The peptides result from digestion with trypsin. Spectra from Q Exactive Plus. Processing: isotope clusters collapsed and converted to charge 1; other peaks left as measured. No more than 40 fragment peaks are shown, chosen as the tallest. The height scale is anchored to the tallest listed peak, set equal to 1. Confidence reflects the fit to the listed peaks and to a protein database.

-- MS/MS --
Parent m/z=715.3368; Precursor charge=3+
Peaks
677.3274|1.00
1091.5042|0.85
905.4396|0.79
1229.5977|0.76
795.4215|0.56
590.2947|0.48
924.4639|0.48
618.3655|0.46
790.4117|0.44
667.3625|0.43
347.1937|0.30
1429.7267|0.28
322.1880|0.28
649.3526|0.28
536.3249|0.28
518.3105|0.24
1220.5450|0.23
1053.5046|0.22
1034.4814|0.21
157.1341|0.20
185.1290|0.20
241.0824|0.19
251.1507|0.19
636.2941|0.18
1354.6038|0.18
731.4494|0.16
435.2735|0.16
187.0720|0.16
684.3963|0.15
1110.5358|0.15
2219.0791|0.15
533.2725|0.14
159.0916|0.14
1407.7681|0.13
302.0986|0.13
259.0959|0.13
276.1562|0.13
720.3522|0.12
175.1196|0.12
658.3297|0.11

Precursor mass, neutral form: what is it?
Mass (neutral) 2142.989 Da, computed as (m/z − 1.00728) × 3.

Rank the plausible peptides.
1. LHALTMQEEGEDLSGWAEK, very high, 99%

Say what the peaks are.
mz,ion
677.3274,y6
1091.5042,y10
905.4396,y8
795.4215,b7
590.2947,y5
924.4639,b8
790.4117,y7
667.3625,b6
347.1937,y3
322.1880,b3
649.3526,b6-H2O
536.3249,b5
518.3105,b5-H2O
1220.5450,y11
1053.5046,b9
1034.4814,y9
157.1341,int. AL-CO
185.1290,int. AL
251.1507,b2
1354.6038,b12
435.2735,b4
187.0720,int. EG
1110.5358,b10
533.2725,y4
159.0916,imm W
302.0986,int. GED
276.1562,y2

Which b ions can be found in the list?
b2, b3, b4, b5, b6, b7, b8, b9, b10 and b12.